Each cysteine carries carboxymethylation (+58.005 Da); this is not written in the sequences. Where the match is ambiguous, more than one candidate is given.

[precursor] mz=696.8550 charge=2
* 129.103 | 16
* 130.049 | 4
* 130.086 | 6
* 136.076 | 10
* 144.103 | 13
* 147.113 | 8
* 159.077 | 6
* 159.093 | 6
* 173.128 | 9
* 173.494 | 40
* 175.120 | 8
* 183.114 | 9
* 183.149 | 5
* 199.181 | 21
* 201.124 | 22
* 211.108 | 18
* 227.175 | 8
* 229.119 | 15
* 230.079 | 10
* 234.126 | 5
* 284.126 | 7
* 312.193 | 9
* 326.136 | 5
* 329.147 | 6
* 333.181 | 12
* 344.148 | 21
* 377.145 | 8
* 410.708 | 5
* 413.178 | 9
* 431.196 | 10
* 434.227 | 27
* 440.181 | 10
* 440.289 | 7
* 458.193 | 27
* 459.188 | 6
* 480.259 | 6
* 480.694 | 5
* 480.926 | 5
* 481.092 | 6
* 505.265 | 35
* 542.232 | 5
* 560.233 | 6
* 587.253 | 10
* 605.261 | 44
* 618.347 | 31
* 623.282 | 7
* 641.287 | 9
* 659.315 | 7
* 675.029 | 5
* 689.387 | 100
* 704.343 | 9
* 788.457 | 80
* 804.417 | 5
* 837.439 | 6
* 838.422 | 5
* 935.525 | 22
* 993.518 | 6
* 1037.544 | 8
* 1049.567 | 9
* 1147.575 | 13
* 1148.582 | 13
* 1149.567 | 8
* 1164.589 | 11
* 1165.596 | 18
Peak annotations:
| m/z | ion |
|---|---|
| 147.11 | y1 +K |
| 333.18 | y3 +GE |
| 434.23 | y4 +T |
| 505.27 | y5 +A |
| 618.35 | y6 +L |
| 689.39 | y7 +A |
| 788.46 | y8 +V |
| 935.53 | y9 +F |
| 1049.57 | y10 +N |
| 1164.59 | y11 +D |
| 130.05 | b1 +(fo)-T |
| 229.12 | b2 +V |
| 344.15 | b3 +D |
| 458.19 | b4 +N |
| 605.26 | b5 +F |
| 129.10 | y1-18 |
| 130.09 | y1-17 |
| 1147.58 | y11-17 |
| 211.11 | b2-18 |
| 326.14 | b3-18 |
| 440.18 | b4-18 |
| 587.25 | b5-18 |
| 201.12 | a2 |
| 159.08 | int(TG) |
| 230.08 | int(DN) |
| 329.15 | int(VDN) |
| 377.15 | int(DNF) |
| 1148.58 | y11-17+i |
Top hit: (fo)-TVDNFVALATGEK (more likely than not); or T(fo)VDNFVALATGEK (less likely)
Species: Sus scrofa | Observed mass: 1391.695 Da

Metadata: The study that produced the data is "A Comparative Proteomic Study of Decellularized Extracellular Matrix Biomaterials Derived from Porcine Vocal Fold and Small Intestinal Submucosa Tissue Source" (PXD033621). organism=Sus scrofa. Digestion of the proteins employed trypsin. Acquisition was done on Orbitrap Fusion.